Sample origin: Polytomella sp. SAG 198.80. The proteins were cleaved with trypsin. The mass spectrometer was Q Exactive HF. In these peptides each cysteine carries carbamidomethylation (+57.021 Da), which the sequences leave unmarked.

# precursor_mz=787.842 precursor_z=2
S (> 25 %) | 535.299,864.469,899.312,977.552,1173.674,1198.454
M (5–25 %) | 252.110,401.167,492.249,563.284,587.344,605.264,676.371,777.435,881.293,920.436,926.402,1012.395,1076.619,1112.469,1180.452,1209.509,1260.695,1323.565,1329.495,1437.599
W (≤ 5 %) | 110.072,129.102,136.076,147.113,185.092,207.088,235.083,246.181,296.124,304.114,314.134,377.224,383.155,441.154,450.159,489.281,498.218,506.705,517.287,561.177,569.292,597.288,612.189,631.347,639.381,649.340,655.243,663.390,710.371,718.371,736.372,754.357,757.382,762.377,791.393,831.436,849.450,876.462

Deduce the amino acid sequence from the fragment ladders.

Precursor m/z 787.842, charge 2+, neutral mass 1573.669 Da.

y ladder from the C-terminus, baseline water + proton = 19.018:
y1 147.113: +128.095 = K
y2 246.181: +99.068 = V
y3 377.224: +131.043 = M
y4 492.249: +115.025 = D
y5 563.284: +71.035 = A
y6 676.371: +113.087 = L/I
y7 791.393: +115.022 = D
y8 920.436: +129.043 = E
y(n) 1323.565: +403.129 = a stretch of undetermined residues
y(n) 1437.599: +114.034 = N
End of the y ladder to MH+: 137.08 = H

From a start of one proton (1.007), the b ions read from the N-terminal end:
b2 252.110: +251.103 = a gap consistent with H + N
b(n) 655.243: +403.133 = a stretch of undetermined residues
b(n) 899.312: +244.069 = a gap consistent with D + E, or M(+15.99) + P
b(n) 1012.395: +113.083 = L/I
b(n) 1198.454: +186.059 = a gap consistent with A + D, or E + G
b(n) 1329.495: +131.041 = M
From the last b ion up to MH+ less water: 227.17 = a gap consistent with K + V

What the steps support is HN<gap 403.133>EDLADMVK; they leave the rest open. Mass does not tell L from I, so L stands for either.

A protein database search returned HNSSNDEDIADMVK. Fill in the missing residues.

403.133 Da is SSND, whose residues add up to 403.134.
Peptide mass: 1573.668 Da (calculated).

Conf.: 99%
Ion assignments: H immonium at 110.07 | y1-H2O at 129.10 | y1 at 147.11 | b2-NH3 at 235.08 | y2 at 246.18 | b2 at 252.11 | y3 at 377.22 | b8-H2O^2+ at 441.15 | b8^2+ at 450.16 | y4 at 492.25 | b9^2+ at 506.71 | y5 at 563.28 | b6 at 655.24 | y6 at 676.37 | y7 at 791.39 | b8-H2O at 881.29 | b8 at 899.31 | y8 at 920.44 | b9 at 1012.40 | b11-H2O at 1180.45 | b11 at 1198.45 | y12 at 1323.57 | b12 at 1329.50 | y13 at 1437.60